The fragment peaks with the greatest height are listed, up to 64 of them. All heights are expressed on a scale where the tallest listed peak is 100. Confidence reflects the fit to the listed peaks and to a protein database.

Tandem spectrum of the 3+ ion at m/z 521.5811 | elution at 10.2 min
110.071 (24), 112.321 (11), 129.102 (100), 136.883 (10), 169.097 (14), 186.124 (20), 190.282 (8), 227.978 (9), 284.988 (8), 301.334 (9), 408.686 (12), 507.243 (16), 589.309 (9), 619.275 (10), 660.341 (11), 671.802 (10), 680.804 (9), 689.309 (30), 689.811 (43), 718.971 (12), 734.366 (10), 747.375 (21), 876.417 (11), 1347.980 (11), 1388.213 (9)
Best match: GKGYGSHESAGGRGDK
Est. probability: 0.90
Modified residues: none; Elemental formula: C63H99N23O24; Monoisotopic mass: 1561.7233 Da; Intensity explained: 73%; Protein match: Late embryogenesis abundant protein ECP63-like domain-containing protein (LOC100786618, I1L957); Organism: Glycine max; Neutral mass: 1561.721 Da; Residues whose order the peaks leave open: G1-K2, G3-S6, G11-K16
What each peak is: 589.309 is y6, 660.341 is y7, 747.375 is y8, 876.417 is y9, 507.243 is y10 2+, 689.309 is y14 2+, 186.124 is b2, 408.686 is b8 2+, 129.102 is y1-H2O, 680.804 is y14-NH3 2+, 169.097 is b2-NH3, 110.071 is imm(H), 689.811 is y14 2+ 13C

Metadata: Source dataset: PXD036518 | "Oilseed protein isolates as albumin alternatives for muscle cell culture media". Sample details: organism: Glycine max; material: soybean protein isolate; extract: alkaline extraction, acid precipitation, soluble at pH 7.2, ultrafiltration 3 kDa. The digest was prepared with trypsin. Fragmentation by HCD; spectra measured on Orbitrap Exploris 480.